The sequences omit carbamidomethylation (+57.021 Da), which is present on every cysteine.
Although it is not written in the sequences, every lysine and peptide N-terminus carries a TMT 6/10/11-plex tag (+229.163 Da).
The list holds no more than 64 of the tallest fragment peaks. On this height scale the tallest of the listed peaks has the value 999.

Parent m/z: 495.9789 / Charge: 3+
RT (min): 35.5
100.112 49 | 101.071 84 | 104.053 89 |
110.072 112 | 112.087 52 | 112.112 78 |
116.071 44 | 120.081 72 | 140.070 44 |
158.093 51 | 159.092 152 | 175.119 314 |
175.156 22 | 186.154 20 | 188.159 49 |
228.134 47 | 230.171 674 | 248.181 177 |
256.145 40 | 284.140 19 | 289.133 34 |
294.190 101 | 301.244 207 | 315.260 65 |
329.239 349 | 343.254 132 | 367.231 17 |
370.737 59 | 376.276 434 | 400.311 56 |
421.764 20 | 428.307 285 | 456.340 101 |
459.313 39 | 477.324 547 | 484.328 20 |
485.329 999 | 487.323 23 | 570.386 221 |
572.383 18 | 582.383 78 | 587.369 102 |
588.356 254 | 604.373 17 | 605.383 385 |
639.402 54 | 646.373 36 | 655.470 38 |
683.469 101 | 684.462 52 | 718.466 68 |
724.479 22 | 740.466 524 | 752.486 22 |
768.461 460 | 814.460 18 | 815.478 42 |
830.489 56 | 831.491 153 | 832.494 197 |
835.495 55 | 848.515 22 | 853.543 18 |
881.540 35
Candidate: VVGPWIQTK
Assignment confidence: 0.99
Formula: C65[13C]8H118N14[15N]2O16 | Cleavages seen: 8 of 8 | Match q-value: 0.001 | Protein match: Alpha-actinin-4 (ACTN4, O43707) | Location: 660-668 | Taxon: Homo sapiens | Observed mass: 1484.915 Da
Identified fragments:
376.276,y1
477.324,y2
605.383,y3
718.466,y4
329.239,b1
428.307,b2
485.329,b3
582.383,b4
768.461,b5
881.540,b6
459.313,y2-H2O
587.369,y3-H2O
588.356,y3-NH3
294.190,y3-H2O^2+
301.244,a1
400.311,a2
740.466,a5
256.145,int PW-CO
284.140,int PW
101.071,imm Q
159.092,imm W
230.171,cleaved tag

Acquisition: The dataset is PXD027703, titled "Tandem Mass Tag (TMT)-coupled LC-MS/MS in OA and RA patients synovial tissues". Species of origin: Homo sapiens. The sample: run type: fraction series; material: synovial tissue; mixed groups: rheumatoid arthritis pools and osteoarthritis pools; extract: high pH reversed-phase peptide fraction. The proteins underwent trypsin digestion. Data were collected with HCD fragmentation on Q Exactive.